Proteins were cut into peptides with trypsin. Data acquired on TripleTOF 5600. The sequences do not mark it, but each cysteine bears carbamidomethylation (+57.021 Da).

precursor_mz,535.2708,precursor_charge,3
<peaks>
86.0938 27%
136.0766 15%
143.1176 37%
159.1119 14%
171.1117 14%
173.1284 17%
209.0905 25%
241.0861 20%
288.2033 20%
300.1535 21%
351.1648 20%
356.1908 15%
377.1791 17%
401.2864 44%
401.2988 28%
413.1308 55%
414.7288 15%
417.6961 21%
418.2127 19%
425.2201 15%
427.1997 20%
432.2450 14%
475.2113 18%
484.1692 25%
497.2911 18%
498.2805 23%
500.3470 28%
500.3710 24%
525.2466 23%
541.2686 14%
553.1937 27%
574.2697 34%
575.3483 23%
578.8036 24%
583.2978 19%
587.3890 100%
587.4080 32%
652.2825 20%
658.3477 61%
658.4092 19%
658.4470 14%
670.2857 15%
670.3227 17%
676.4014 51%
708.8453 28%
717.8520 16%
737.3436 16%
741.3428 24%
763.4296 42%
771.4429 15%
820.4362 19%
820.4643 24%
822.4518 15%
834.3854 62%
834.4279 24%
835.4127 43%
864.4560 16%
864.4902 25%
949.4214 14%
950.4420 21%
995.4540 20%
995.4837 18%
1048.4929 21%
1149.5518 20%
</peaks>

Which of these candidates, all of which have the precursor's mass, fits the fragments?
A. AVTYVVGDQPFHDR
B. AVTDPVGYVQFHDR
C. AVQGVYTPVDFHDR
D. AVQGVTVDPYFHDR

D fits best.

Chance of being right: 99%
Peak labels:
136.08,immonium Y
143.12,a2
171.11,b2
356.19,b4
417.70,y6 2+
427.20,y3
475.21,y7 2+
574.27,y4
737.34,y5
834.39,y6
949.42,y7
1048.49,y8
1149.55,y9